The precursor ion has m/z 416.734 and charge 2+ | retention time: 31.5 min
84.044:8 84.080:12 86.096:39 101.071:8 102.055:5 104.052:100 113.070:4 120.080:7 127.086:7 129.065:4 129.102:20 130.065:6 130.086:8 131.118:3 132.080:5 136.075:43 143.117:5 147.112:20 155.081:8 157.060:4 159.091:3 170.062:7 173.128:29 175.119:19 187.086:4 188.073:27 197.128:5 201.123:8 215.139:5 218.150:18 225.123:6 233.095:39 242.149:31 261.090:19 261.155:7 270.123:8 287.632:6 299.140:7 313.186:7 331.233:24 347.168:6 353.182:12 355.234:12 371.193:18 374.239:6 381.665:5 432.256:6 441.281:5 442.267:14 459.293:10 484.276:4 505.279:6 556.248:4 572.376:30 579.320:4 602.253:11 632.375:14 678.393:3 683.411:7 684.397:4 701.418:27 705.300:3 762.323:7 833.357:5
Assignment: MEIQLAK - confident, 99%
Mods: none | Molecular formula: C36H65N9O11S | Precursor neutral mass: 831.453 Da | Residues whose order the peaks leave open: none
Peak assignments:
84.044 8 Imm-E-H2O
84.080 12 Imm-K-NH3
86.096 39 Imm-L/I
101.071 8 Imm-Q
102.055 5 Imm-E
104.052 100 Imm-M
113.070 4 unknown
120.080 7 unknown
127.086 7 unknown
129.065 4 unknown
129.102 20 y1-H2O
130.065 6 unknown
130.086 8 y1-NH3
131.118 3 unknown
132.080 5 unknown
136.075 43 unknown
143.117 5 unknown
147.112 20 y1
155.081 8 unknown
157.060 4 unknown
159.091 3 unknown
170.062 7 unknown
173.128 29 unknown
175.119 19 unknown
187.086 4 unknown
188.073 27 unknown
197.128 5 unknown
201.123 8 y2-NH3
215.139 5 unknown
218.150 18 y2
225.123 6 unknown
233.095 39 a2
242.149 31 internal-IQ
261.090 19 b2
261.155 7 unknown
270.123 8 unknown
287.632 6 unknown
299.140 7 unknown
313.186 7 internal-QLA
331.233 24 y3
347.168 6 unknown
353.182 12 internal-EIQ-H2O
355.234 12 internal-IQL
371.193 18 internal-EIQ
374.239 6 unknown
381.665 5 unknown
432.256 6 unknown
441.281 5 y4-H2O
442.267 14 y4-NH3
459.293 10 y4
484.276 4 internal-EIQL
505.279 6 unknown
556.248 4 unknown
572.376 30 y5
579.320 4 unknown
602.253 11 unknown
632.375 14 unknown
678.393 3 unknown
683.411 7 y6-H2O
684.397 4 y6-NH3
701.418 27 y6
705.300 3 unknown
762.323 7 unknown
833.357 5 unknown

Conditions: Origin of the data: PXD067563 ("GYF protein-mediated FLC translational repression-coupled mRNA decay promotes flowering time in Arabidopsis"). The biological material was derived from Arabidopsis thaliana. GFP-Trap immunoprecipitation followed by mass spectrometry was used to identify proteins interacting with the GYF1 protein, which regulates FLC mRNA decay and translation and thereby flowering time in Arabidopsis. One-week-old gyf-1 seedlings complemented with pGYF1-GYF1-GFP were compared with wild-type seedlings lacking the GFP fusion, which served as a background control. Seedling protein extract pulled down with GFP-Trap agarose, on-bead trypsin digestion, C18 ZipTip desalting, LC-MS/MS on Orbitrap Eclipse. For digestion, trypsin was used. Note that the data were acquired on Orbitrap Eclipse with HCD fragmentation.